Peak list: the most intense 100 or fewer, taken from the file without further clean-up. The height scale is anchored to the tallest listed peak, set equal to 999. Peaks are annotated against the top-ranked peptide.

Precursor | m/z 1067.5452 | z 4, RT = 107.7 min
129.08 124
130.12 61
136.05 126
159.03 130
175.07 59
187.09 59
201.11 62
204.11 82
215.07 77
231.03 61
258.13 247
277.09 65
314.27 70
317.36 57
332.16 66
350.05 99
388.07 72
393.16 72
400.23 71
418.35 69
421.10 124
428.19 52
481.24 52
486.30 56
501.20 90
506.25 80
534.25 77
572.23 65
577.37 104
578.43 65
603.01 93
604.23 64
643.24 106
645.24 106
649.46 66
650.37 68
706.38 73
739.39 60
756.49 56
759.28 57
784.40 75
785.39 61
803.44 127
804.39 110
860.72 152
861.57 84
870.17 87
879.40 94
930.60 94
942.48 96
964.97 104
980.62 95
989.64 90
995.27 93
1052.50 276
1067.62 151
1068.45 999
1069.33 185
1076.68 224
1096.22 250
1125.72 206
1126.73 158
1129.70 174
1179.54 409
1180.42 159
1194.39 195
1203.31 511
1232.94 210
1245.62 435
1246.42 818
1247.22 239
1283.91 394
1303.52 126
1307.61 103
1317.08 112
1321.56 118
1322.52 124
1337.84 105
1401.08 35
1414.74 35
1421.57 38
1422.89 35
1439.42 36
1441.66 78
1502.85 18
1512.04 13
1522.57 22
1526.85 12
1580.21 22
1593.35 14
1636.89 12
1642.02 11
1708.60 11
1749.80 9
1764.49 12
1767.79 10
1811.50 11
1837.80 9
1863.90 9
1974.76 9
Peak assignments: 204.11 [y2+], 317.36 [y3+], 577.37 [y5+], 706.38 [y6+], 418.35 [y7++], 1076.68 [y9+], 1321.56 [y11+], 129.08 [b2+], 258.13 [b3+], 421.10 [b4+], 534.25 [b5+], 1052.50 [b18++], 1179.54 [b21++], 187.09 [y2-NH3+], 930.60 [y8-H2O+], 1502.85 [y27-H2O++], 645.24 [b6-H2O+], 803.44 [b8-H2O+], 393.16 [a4+], 506.25 [a5+], 1245.62 [b11+ or y33+++], 136.05 [imm Y]
Best hit: AGEYIEASYM(+15.99)NLQRPYTVAIAGYALALMNKLEEPYLGK
Certainty: tentative, 60%
Next best: AGEYIEASYMNLQRPYTVAIAGYALALM(+15.99)NKLEEPYLGK (speculative, 25%)
Positional isomers that this scan does not fully resolve.
Measured neutral mass: 4266.152 Da

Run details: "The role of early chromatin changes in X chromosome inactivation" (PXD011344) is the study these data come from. The sample is from Mus musculus. Conditions of this sample: strain: TX1072 female embryonic stem cell line or derived clone; material: embryonic stem cell nuclear extract; extract: anti-FLAG immunoprecipitation, on-bead digest. The enzyme used for digestion was trypsin. Fragmentation by HCD; spectra measured on Orbitrap Fusion. Low-resolution MS/MS; allow 0.5 m/z on fragment masses.